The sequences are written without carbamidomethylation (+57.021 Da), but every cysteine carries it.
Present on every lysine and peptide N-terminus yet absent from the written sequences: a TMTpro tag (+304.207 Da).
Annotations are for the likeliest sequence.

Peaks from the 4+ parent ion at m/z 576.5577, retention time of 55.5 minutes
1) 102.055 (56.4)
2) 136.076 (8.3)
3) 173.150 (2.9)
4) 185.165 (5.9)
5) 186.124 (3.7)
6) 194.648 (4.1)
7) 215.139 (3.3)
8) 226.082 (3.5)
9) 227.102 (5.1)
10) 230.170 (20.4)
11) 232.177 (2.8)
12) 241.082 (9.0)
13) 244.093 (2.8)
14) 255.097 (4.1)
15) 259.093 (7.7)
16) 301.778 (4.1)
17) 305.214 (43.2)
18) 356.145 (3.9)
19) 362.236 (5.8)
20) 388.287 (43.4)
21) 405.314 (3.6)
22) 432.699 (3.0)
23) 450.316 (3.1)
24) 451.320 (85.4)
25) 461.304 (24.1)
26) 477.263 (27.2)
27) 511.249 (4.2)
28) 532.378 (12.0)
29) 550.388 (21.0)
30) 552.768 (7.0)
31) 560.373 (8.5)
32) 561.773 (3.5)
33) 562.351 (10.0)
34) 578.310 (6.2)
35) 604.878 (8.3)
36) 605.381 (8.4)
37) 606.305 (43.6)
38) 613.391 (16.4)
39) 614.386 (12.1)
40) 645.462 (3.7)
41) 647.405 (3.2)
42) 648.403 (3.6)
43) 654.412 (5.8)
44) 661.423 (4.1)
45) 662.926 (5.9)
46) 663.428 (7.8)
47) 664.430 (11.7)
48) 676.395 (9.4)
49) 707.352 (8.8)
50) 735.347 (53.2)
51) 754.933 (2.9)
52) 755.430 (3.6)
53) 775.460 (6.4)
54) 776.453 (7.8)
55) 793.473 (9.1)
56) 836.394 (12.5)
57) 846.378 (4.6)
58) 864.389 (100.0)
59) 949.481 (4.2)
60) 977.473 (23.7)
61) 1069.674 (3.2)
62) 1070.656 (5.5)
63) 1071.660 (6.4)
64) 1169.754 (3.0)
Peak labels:
ion	m/z
y1 +K	451.320
y2 +Y	614.386
b6^2+	511.249
b7^2+ +T	561.773
y5-H2O^2+	477.263
b7-H2O^2+	552.768
imm. E	102.055
imm. Y	136.076
intact tag	305.214
Top candidate: HYETGETLPEEVYK
Conf.: very likely
PTMs: only the fixed ones
Elemental formula: C92[13C]14H161N19[15N]4O33
Monoisotopic mass: 2302.1978 Da
Error: +1.7 ppm
Share of listed intensity explained: 29%
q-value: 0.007
Order taken from the database: H1-E6, L8-V12
Apparently also in the isolation window: GDEEELVKENVK, 4+, precursor 576.08. Ions: y2 550.388, b3 606.305, y3 664.430, b4 735.347, y4 793.473, b5 864.389, b6 977.473

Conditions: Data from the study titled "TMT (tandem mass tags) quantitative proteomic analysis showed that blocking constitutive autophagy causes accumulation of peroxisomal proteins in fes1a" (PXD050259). The sample derives from Arabidopsis thaliana. The protease used was trypsin. MS instrument: Q Exactive HF | fragmentation: HCD.